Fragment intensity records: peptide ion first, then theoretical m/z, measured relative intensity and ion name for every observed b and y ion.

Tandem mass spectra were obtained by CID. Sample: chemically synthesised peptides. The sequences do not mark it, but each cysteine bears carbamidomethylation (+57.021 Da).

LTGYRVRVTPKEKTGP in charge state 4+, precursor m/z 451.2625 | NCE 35
```
173.092  2.5 "y2"
215.139  3.0 "b2"
252.813  0.1 "y7^3+"
266.142  0.3 "y5^2+"
272.160  0.2 "b3"
274.140  2.2 "y3"
286.496  0.1 "y8^3+"
296.166  0.2 "b5^2+"
330.190  0.3 "y6^2+"
345.700  0.1 "b6^2+"
349.542  2.3 "b9^3+"
371.552  0.4 "y10^3+"
378.716  4.7 "y7^2+"
381.893  0.2 "b10^3+"
402.235  6.4 "y4"
404.575  2.1 "y11^3+"
423.751  3.1 "b7^2+"
424.591  4.9 "b11^3+"
429.240  1.1 "y8^2+"
456.609  0.3 "y12^3+"
467.605  4.2 "b12^3+"
478.774  0.2 "y9^2+"
510.303  11.4 "b13^3+"
510.963  3.9 "y13^3+"
523.809  12.9 "b9^2+"
529.970  47.4 "y14^3+"
531.277  26.4 "y5"
543.986  6.1 "b14^3+"
556.825  7.0 "y10^2+"
563.653  100.0 "y15^3+"
572.335  2.2 "b10^2+"
591.325  0.5 "b5"
606.359  0.5 "y11^2+"
636.383  14.9 "b11^2+"
659.372  2.9 "y6"
690.393  0.5 "b6"
700.904  2.5 "b12^2+"
756.425  1.2 "y7"
764.952  1.7 "b13^2+"
765.941  0.7 "y13^2+"
794.452  0.2 "y14^2+"
815.475  0.8 "b14^2+"
846.494  0.1 "b7"
857.473  0.2 "y8"
956.541  0.1 "y9"
1046.611  0.1 "b9"
```

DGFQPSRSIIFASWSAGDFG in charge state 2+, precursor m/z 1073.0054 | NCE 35
```
320.124  2.1 "b3"
395.156  1.1 "y4"
448.183  3.1 "b4"
466.193  5.3 "y5"
545.235  0.8 "b5"
551.288  1.1 "b10^2+"
553.225  29.3 "y6"
624.822  0.3 "b11^2+"
632.267  1.1 "b6"
660.341  1.5 "b12^2+"
703.857  1.1 "b13^2+"
739.305  19.4 "y7"
757.375  0.4 "y14^2+"
788.369  12.2 "b7"
826.337  32.7 "y8"
840.412  8.9 "b15^2+"
849.418  23.4 "y16^2+"
875.401  9.8 "b8"
875.931  9.8 "b16^2+"
897.374  26.6 "y9"
904.442  14.4 "b17^2+"
913.447  11.0 "y17^2+"
961.955  45.6 "b18^2+"
986.981  10.3 "y18^2+"
988.485  42.7 "b9"
1035.489  49.1 "b19^2+"
1044.442  50.6 "y10"
1101.569  100.0 "b10"
1157.526  17.6 "y11"
1248.637  51.4 "b11"
1270.610  0.8 "y12"
1319.674  81.8 "b12"
1357.642  2.4 "y13"
1406.706  30.3 "b13"
1513.743  1.8 "y14"
1592.786  34.6 "b14"
1679.818  9.0 "b15"
1697.828  11.1 "y16"
1750.855  5.4 "b16"
1807.876  0.7 "b17"
1825.887  0.6 "y17"
```

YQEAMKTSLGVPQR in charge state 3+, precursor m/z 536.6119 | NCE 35
```
152.092  0.1 "y2^2+"
175.119  0.6 "y1"
200.619  4.8 "y3^2+"
250.153  0.8 "y4^2+"
278.664  0.2 "y5^2+"
292.129  16.0 "b2"
303.178  0.8 "y2"
335.206  2.0 "y6^2+"
376.176  0.3 "b6^2+"
378.722  0.7 "y7^2+"
400.230  46.9 "y3"
421.172  4.4 "b3"
426.700  1.1 "b7^2+"
429.246  1.3 "y8^2+"
470.216  3.3 "b8^2+"
492.209  3.8 "b4"
493.293  4.5 "y9^2+"
499.299  5.9 "y4"
526.758  8.5 "b9^2+"
555.268  2.8 "b10^2+"
556.320  30.8 "y5"
558.813  5.2 "y10^2+"
594.332  17.8 "y11^2+"
604.803  18.3 "b11^2+"
623.249  8.3 "b5"
653.329  0.2 "b12^2+"
658.853  100.0 "y12^2+"
669.404  4.4 "y6"
717.358  1.6 "b13^2+"
722.882  3.5 "y13^2+"
751.344  2.4 "b6"
756.436  1.8 "y7"
852.392  0.9 "b7"
857.484  1.4 "y8"
939.424  1.8 "b8"
985.579  0.1 "y9"
1052.508  0.8 "b9"
1109.530  1.9 "b10"
1116.619  0.1 "y10"
1208.598  1.2 "b11"
```

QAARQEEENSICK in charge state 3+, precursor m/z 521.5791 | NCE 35
```
147.113  0.5 "y1"
154.075  0.6 "y2^2+"
200.103  5.1 "b2"
254.133  13.3 "y4^2+"
271.140  1.9 "b3"
278.154  1.0 "b5^2+"
307.143  35.4 "y2"
311.155  14.4 "y5^2+"
342.675  7.2 "b6^2+"
375.676  11.6 "y6^2+"
407.196  5.9 "b7^2+"
420.228  45.4 "y3"
427.241  2.4 "b4"
440.197  19.8 "y7^2+"
471.717  12.2 "b8^2+"
504.719  40.6 "y8^2+"
507.260  77.2 "y4"
528.739  4.0 "b9^2+"
555.300  12.7 "b5"
568.748  10.2 "y9^2+"
572.255  8.8 "b10^2+"
621.302  100.0 "y5"
628.797  11.7 "b11^2+"
646.799  19.4 "y10^2+"
682.317  63.6 "y11^2+"
684.342  2.8 "b6"
708.812  12.2 "b12^2+"
717.836  12.1 "y12^2+"
750.345  66.8 "y6"
813.385  0.4 "b7"
879.388  24.4 "y7"
942.428  2.7 "b8"
1008.430  3.8 "y8"
1056.470  0.5 "b9"
1143.503  0.6 "b10"
```

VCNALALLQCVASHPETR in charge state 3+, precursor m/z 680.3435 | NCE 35
```
260.106  7.0 "b2"
276.167  3.3 "y2"
320.164  0.8 "y5^2+"
363.680  0.3 "y6^2+"
374.149  2.9 "b3"
399.199  1.4 "y7^2+"
405.209  0.4 "y3"
445.186  5.8 "b4"
448.733  1.0 "y8^2+"
502.262  5.8 "y4"
528.748  2.6 "y9^2+"
558.270  5.1 "b5"
592.777  3.7 "y10^2+"
629.308  2.8 "b6"
639.321  2.5 "y5"
649.320  9.5 "y11^2+"
705.862  12.0 "y12^2+"
726.353  2.6 "y6"
741.380  48.3 "y13^2+"
742.392  12.9 "b7"
769.384  16.1 "b14^2+"
797.390  1.3 "y7"
797.922  39.3 "y14^2+"
833.441  19.4 "y15^2+"
855.476  2.0 "b8"
882.432  4.0 "b16^2+"
890.462  100.0 "y16^2+"
896.458  0.8 "y8"
932.956  0.2 "b17^2+"
970.477  12.3 "y17^2+"
983.534  4.2 "b9"
1056.489  1.3 "y9"
1143.565  0.3 "b10"
1184.548  0.3 "y10"
1242.633  0.5 "b11"
1297.632  0.1 "y11"
1313.670  0.4 "b12"
1400.703  0.1 "b13"
1410.716  0.1 "y12"
1481.753  0.2 "y13"
```

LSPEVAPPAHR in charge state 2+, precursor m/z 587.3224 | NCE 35
```
175.119  0.1 "y1"
201.123  17.6 "b2"
289.164  0.1 "y5^2+"
298.176  0.3 "b3"
312.178  13.4 "y2"
374.217  2.0 "y7^2+"
383.215  0.2 "y3"
427.219  0.8 "b4"
480.268  0.6 "y4"
487.264  39.1 "y9^2+"
500.267  0.5 "b10^2+"
526.287  1.4 "b5"
530.780  15.9 "y10^2+"
577.320  0.3 "y5"
597.324  0.1 "b6"
648.358  0.3 "y6"
747.426  0.3 "y7"
791.430  0.5 "b8"
862.467  0.3 "b9"
876.469  0.1 "y8"
973.521  100.0 "y9"
999.526  1.2 "b10"
1060.553  54.6 "y10"
```

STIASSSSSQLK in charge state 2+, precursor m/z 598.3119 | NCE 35
```
189.087  3.6 "b2"
260.197  9.3 "y2"
302.171  16.1 "b3"
325.179  0.1 "y6^2+"
373.208  33.6 "b4"
388.255  8.1 "y3"
412.211  0.7 "y8^2+"
447.730  0.5 "y9^2+"
460.240  12.4 "b5"
475.287  26.1 "y4"
504.272  53.2 "y10^2+"
547.272  7.1 "b6"
554.796  2.1 "y11^2+"
562.320  29.9 "y5"
634.304  5.2 "b7"
649.352  41.1 "y6"
721.336  6.5 "b8"
736.384  54.4 "y7"
808.368  3.2 "b9"
823.416  100.0 "y8"
894.453  74.0 "y9"
936.427  9.0 "b10"
1007.537  15.1 "y10"
1049.511  16.1 "b11"
1108.584  0.1 "y11"
```

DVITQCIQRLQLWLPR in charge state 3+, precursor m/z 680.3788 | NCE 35
```
215.103  6.8 "b2"
272.172  19.5 "y2"
286.171  1.4 "y4^2+"
328.187  9.0 "b3"
385.256  31.7 "y3"
406.742  3.1 "y6^2+"
429.234  6.5 "b4"
463.285  1.7 "y7^2+"
541.335  32.4 "y8^2+"
557.293  13.7 "b5"
557.787  82.7 "b9^2+"
571.335  82.4 "y4"
605.364  18.3 "y9^2+"
614.329  36.8 "b10^2+"
684.419  3.7 "y5"
717.324  6.8 "b6"
734.901  100.0 "b12^2+"
805.951  21.4 "y12^2+"
812.478  25.3 "y6"
827.940  38.8 "b13^2+"
830.408  9.9 "b7"
856.475  51.9 "y13^2+"
884.482  52.3 "b14^2+"
913.017  40.6 "y14^2+"
925.562  10.9 "y7"
958.466  8.3 "b8"
962.551  2.8 "y15^2+"
1081.663  1.4 "y8"
1114.567  9.5 "b9"
1209.721  1.4 "y9"
1227.651  3.1 "b10"
1355.710  0.4 "b11"
1468.794  0.2 "b12"
```

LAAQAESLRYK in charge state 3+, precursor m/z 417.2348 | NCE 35
```
147.113  0.2 "y1"
185.128  14.6 "b2"
256.166  1.1 "b3"
290.184  0.2 "y4^2+"
310.176  0.1 "y2"
333.700  2.3 "y5^2+"
384.224  1.0 "b4"
433.740  4.3 "y7^2+"
455.261  0.4 "b5"
466.277  0.1 "y3"
470.764  0.2 "b9^2+"
497.769  8.1 "y8^2+"
533.288  100.0 "y9^2+"
552.296  0.6 "b10^2+"
568.807  61.0 "y10^2+"
579.361  0.1 "y4"
584.304  0.4 "b6"
666.393  0.6 "y5"
671.336  0.1 "b7"
795.436  0.1 "y6"
866.473  0.4 "y7"
940.521  0.1 "b9"
994.532  0.1 "y8"
```

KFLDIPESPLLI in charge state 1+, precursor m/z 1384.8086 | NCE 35
```
389.255  0.8 "b3"
455.323  8.1 "y4"
504.282  5.7 "b4"
542.355  5.0 "y5"
617.366  20.6 "b5"
671.397  1.3 "y6"
714.419  2.6 "b6"
768.450  77.7 "y7"
843.461  16.3 "b7"
881.534  35.2 "y8"
930.493  53.0 "b8"
996.561  0.5 "y9"
1027.546  7.9 "b9"
1109.645  1.1 "y10"
1140.630  26.2 "b10"
1253.714  100.0 "b11"
1256.714  2.7 "y11"
```

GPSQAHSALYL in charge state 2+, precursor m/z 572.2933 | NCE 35
```
242.114  0.5 "b3"
295.165  26.7 "y2"
333.154  0.1 "b7^2+"
352.192  0.8 "y6^2+"
368.672  0.2 "b8^2+"
370.172  1.2 "b4"
387.711  0.2 "y7^2+"
408.249  2.5 "y3"
425.214  3.6 "b9^2+"
441.209  2.6 "b5"
451.740  0.1 "y8^2+"
479.286  0.9 "y4"
495.256  0.8 "y9^2+"
506.746  100.0 "b10^2+"
543.783  1.4 "y10^2+"
566.318  0.1 "y5"
578.268  1.4 "b6"
665.300  1.2 "b7"
703.377  2.3 "y6"
736.337  6.6 "b8"
774.414  2.0 "y7"
849.421  48.1 "b9"
902.473  0.7 "y8"
989.505  0.9 "y9"
1012.485  9.1 "b10"
1086.558  0.1 "y10"
```

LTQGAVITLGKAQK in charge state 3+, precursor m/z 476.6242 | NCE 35
```
147.113  0.2 "y1"
173.608  0.1 "y3^2+"
215.139  9.8 "b2"
266.166  0.1 "y5^2+"
275.171  0.1 "y2"
322.708  0.3 "y6^2+"
343.198  0.7 "b3"
346.208  0.8 "y3"
373.232  1.7 "y7^2+"
400.219  0.7 "b4"
429.774  1.2 "y8^2+"
479.308  0.1 "y9^2+"
514.827  1.3 "y10^2+"
531.325  1.7 "y5"
541.832  0.1 "b11^2+"
543.338  27.5 "y11^2+"
570.325  0.4 "b6"
577.351  0.3 "b12^2+"
607.367  100.0 "y12^2+"
641.380  0.7 "b13^2+"
644.409  0.5 "y6"
657.891  25.7 "y13^2+"
683.409  0.4 "b7"
745.457  0.6 "y7"
784.456  0.2 "b8"
858.541  0.2 "y8"
897.540  0.1 "b9"
957.609  0.1 "y9"
1028.646  0.1 "y10"
1085.668  0.1 "y11"
```

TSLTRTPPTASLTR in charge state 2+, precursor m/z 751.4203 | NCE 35
```
276.167  1.7 "y2"
302.171  1.2 "b3"
373.214  2.2 "y7^2+"
379.214  0.7 "b7^2+"
389.251  2.7 "y3"
403.219  3.2 "b4"
421.740  3.5 "y8^2+"
472.264  1.4 "y9^2+"
476.283  4.9 "y4"
478.264  2.3 "b9^2+"
513.783  2.3 "b10^2+"
547.320  5.1 "y5"
550.315  5.6 "y10^2+"
557.299  4.6 "b11^2+"
559.320  25.2 "b5"
600.838  3.4 "y11^2+"
613.841  2.6 "b12^2+"
648.367  3.9 "y6"
657.380  6.7 "y12^2+"
660.367  23.5 "b6"
664.364  5.6 "b13^2+"
700.896  6.8 "y13^2+"
745.420  7.3 "y7"
757.420  0.4 "b7"
842.473  100.0 "y8"
854.473  1.2 "b8"
943.521  49.9 "y9"
955.521  4.6 "b9"
1026.558  10.9 "b10"
1099.622  2.3 "y10"
1113.590  9.9 "b11"
1200.670  0.5 "y11"
1226.674  7.4 "b12"
1313.754  0.2 "y12"
1327.722  12.0 "b13"
```

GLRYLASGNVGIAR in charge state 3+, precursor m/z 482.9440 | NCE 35
```
171.113  0.2 "b2"
175.119  1.4 "y1"
180.124  0.1 "y3^2+"
208.634  0.1 "y4^2+"
246.156  7.4 "y2"
258.169  2.7 "y5^2+"
302.184  1.7 "b5^2+"
315.190  2.9 "y6^2+"
327.214  1.0 "b3"
337.703  5.7 "b6^2+"
343.701  2.2 "y7^2+"
359.240  11.0 "y3"
381.219  4.7 "b7^2+"
387.217  7.6 "y8^2+"
409.730  4.9 "b8^2+"
416.262  100.0 "y4"
422.735  4.0 "y9^2+"
466.751  12.2 "b9^2+"
490.277  0.4 "b4"
515.330  8.9 "y5"
516.285  81.9 "b10^2+"
544.796  4.4 "b11^2+"
560.809  3.1 "y11^2+"
601.338  3.8 "b12^2+"
603.361  3.5 "b5"
629.373  4.7 "y6"
636.857  2.5 "b13^2+"
638.860  0.7 "y12^2+"
674.398  9.6 "b6"
686.394  2.8 "y7"
695.402  0.2 "y13^2+"
761.430  3.0 "b7"
773.426  3.2 "y8"
818.452  2.4 "b8"
844.464  0.8 "y9"
932.495  5.0 "b9"
1031.563  0.1 "b10"
1088.585  0.1 "b11"
```